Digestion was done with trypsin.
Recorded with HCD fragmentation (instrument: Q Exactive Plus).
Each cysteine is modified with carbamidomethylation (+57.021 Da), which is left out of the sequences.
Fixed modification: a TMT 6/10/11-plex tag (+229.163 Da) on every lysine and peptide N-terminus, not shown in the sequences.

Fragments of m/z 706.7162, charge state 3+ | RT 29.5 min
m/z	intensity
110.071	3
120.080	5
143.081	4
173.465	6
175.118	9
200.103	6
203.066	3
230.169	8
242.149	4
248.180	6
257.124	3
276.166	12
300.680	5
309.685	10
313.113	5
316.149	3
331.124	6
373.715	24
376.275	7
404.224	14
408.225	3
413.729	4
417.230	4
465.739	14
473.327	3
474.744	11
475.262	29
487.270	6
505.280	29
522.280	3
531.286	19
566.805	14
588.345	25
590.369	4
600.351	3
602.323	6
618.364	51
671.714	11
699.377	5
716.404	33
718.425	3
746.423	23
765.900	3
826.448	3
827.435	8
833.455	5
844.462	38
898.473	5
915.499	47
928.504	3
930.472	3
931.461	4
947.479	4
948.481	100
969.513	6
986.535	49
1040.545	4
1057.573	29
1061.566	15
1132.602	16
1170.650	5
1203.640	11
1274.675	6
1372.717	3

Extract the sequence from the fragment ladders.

In neutral form, the 3+ precursor at m/z 706.7162 has a mass of 2117.127 Da.

y series, reading in from the C-terminus, initial value water plus a proton (19.018):
y1 175.118: +156.100 = R
y2 276.166: +101.048 = T
y3 404.224: +128.058 = Q
y4 475.262: +71.038 = A
y5 588.345: +113.083 = L/I
y6 716.404: +128.059 = Q
y7 844.462: +128.058 = Q
y8 915.499: +71.037 = A
y9 986.535: +71.036 = A
y10 1057.573: +71.038 = A
y11 1170.650: +113.077 = L/I
y13 1372.717: +202.067 = perhaps A + M, or D + S (order unknown)
Gap between the last y ion and the whole peptide (MH+): 745.42 = residues left unassigned

Beginning at a proton (1.007), read the b ions from the N-terminus:
b 505.280: +504.273 = perhaps F + Q, or M(+15.99) + Q, after taking off the terminal +229.16 (order unknown)
b 618.364: +113.084 = L/I
b 746.423: +128.059 = Q
b 833.455: +87.032 = S
b 948.481: +115.026 = D
b 1061.566: +113.085 = L/I
b 1132.602: +71.036 = A
b 1203.640: +71.038 = A
b 1274.675: +71.035 = A

So far the sequence reads [gap 504.273]LQSDLAAAQQLAQTR, with masses in place of the unread parts. L = Leu or Ile.

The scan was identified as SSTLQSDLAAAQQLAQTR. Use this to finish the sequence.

The gap of 504.273 is [TMT6plex]-SST, calculated 504.275.
Total: 2117.128 Da calculated, 2117.127 Da from the precursor.

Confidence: very high
Matched peaks: 175.118 (y1), 276.166 (y2), 404.224 (y3), 475.262 (y4), 588.345 (y5), 716.404 (y6), 844.462 (y7), 915.499 (y8), 986.535 (y9), 1057.573 (y10), 1170.650 (y11), 1372.717 (y13), 505.280 (b3), 618.364 (b4), 746.423 (b5), 833.455 (b6), 948.481 (b7), 1061.566 (b8), 1132.602 (b9), 1203.640 (b10), 1274.675 (b11), 699.377 (y6-17), 826.448 (y7-18), 827.435 (y7-17), 413.729 (y7-18(2+)), 898.473 (y8-17), 969.513 (y9-17), 1040.545 (y10-17), 487.270 (b3-18), 600.351 (b4-18), 930.472 (b7-18), 931.461 (b7-17), 590.369 (a4), 718.425 (a5), 143.081 (internal AA), 200.103 (internal AQ), 203.066 (internal SD), 242.149 (internal LQ), 257.124 (internal QQ), 313.113 (internal QSD-18), 316.149 (internal SDL), 331.124 (internal QSD), 230.169 (tag ion)